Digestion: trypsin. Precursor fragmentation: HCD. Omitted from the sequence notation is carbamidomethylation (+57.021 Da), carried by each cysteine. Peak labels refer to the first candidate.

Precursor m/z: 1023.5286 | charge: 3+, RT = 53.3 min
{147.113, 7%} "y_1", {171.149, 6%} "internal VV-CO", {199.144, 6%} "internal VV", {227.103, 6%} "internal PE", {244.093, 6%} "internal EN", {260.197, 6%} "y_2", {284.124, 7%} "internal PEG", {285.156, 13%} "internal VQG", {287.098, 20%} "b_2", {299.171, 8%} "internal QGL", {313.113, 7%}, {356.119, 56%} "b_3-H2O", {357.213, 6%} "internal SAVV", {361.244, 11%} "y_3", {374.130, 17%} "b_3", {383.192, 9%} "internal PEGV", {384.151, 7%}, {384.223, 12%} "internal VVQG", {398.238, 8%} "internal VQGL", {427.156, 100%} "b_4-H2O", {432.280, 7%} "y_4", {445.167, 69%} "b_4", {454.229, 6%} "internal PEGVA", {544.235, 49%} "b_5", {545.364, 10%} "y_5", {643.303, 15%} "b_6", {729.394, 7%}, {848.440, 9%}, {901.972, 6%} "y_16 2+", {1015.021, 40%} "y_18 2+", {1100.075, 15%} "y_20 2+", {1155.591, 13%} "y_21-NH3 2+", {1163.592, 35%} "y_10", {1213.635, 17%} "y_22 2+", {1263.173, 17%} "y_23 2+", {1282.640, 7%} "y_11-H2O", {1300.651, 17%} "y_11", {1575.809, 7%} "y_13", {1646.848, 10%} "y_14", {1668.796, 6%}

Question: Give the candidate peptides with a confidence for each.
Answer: [Carbamyl]-DQSAVVVQGLPEGVAFKHPENYDLATLK
Posterior probability: 99%